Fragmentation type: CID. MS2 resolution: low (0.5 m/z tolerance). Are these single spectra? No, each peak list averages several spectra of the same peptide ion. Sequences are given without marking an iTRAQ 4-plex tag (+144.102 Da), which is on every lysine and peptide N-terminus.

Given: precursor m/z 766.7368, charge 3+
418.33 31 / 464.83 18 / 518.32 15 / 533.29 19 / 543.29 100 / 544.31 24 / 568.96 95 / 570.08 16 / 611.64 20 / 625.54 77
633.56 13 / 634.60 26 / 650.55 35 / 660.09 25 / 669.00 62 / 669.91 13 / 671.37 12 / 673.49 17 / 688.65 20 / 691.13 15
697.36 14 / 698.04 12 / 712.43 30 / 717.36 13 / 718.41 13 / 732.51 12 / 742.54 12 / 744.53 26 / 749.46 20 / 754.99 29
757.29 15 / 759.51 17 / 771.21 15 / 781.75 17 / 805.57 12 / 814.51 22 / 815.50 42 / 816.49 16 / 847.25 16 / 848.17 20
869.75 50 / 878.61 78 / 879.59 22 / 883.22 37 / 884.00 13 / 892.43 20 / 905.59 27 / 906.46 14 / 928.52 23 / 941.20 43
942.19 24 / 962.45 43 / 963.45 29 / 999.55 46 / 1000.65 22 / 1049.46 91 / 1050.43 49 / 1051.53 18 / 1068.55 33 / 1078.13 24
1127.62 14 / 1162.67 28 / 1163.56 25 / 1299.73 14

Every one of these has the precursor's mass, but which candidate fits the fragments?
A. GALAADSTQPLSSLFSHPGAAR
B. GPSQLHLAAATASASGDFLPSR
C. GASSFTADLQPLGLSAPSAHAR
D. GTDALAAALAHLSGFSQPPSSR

Chosen: D (GTDALAAALAHLSGFSQPPSSR). A count of matched b and y ions gives 3 for A, 4 for B, 1 for C and 23 for D.

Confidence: 99%
Assignments: {"y5": 543.29, "b11^2+": 568.96, "y10": 1049.46, "b17^2+": 878.61, "b12^2+": 625.54, "b13^2+": 669.00, "b17-H2O^2+": 869.75, "y10 isotope": 1050.43, "b10": 999.55, "y9": 962.45, "y19^2+": 941.20, "b8": 815.50, "y12^2+": 650.55, "b3": 418.33, "y9 isotope": 963.45, "y11": 1162.67, "y8 or y18^2+": 905.59, "b7": 744.53, "y11 isotope": 1163.56, "y5 isotope": 544.31, "b9": 928.52, "b10 isotope": 1000.65, "b16^2+": 814.51, "b14-H2O^2+": 688.65, "b6": 673.49, "b8 isotope": 816.49, "b15^2+": 771.21, "b14^2+": 697.36, "y12": 1299.73, "y6": 671.37, "y14^2+": 742.54}